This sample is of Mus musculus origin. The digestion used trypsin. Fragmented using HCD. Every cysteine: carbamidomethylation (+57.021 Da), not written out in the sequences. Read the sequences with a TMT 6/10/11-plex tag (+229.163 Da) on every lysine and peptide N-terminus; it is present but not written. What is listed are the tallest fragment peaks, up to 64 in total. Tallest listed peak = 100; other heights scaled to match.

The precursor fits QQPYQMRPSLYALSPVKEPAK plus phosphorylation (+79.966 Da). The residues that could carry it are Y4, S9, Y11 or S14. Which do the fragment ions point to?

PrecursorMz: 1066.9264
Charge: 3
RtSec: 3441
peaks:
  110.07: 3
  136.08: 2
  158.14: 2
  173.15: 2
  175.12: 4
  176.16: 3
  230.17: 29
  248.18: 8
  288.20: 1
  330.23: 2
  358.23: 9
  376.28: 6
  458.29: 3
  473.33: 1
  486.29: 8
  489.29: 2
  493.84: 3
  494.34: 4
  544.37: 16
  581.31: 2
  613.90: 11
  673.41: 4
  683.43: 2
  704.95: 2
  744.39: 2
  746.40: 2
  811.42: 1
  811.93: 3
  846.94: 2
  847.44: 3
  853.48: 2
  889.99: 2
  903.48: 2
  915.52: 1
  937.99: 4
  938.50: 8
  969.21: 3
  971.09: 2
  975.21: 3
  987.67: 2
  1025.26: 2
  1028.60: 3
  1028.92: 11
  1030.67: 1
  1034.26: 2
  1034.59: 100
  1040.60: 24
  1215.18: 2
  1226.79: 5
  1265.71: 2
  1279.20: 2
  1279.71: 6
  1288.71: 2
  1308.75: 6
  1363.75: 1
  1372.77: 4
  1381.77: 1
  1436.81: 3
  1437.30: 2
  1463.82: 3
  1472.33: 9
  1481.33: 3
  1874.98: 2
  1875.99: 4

The assignment to S14 agrees with b11++ at 811.42, b12++ at 846.94 and b13++ at 903.48, while the assignment to Y11 does not. The evidence from b11++ at 811.42, b12++ at 846.94 and b13++ at 903.48 fits S14 and not S9. The ions b7++ at 581.31, b12++ at 846.94 and b13++ at 903.48 fit S14 and not Y4. Site = S14; peptide = QQPYQMRPSLYALS(ph)PVKEPAK.

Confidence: high, 99%
Peak labels: y1 = 376.28, y3 = 544.37, y4 = 673.41, y5 = 1030.67, y7 = 1226.79, y7++ = 613.90, b1 = 358.23, b2 = 486.29, b4 = 746.40, b7++ = 581.31, b11++ = 811.42, b12++ = 846.94, b13++ = 903.48, y9-H3PO4++ = 704.95, b14-H3PO4 = 1874.98, b14-H3PO4++ = 937.99, b18-H3PO4++ = 1279.20, a1 = 330.23, a2 = 458.29, parent-H3PO4+++ = 1034.26, internal-PVKE = 683.43, imm(Y) = 136.08, cleaved tag = 230.17, b11++ M+1 = 811.93, b12++ M+1 = 847.44, b14-H3PO4++ M+1 = 938.50, b18-H3PO4++ M+1 = 1279.71, b14-H3PO4 M+1 = 1875.99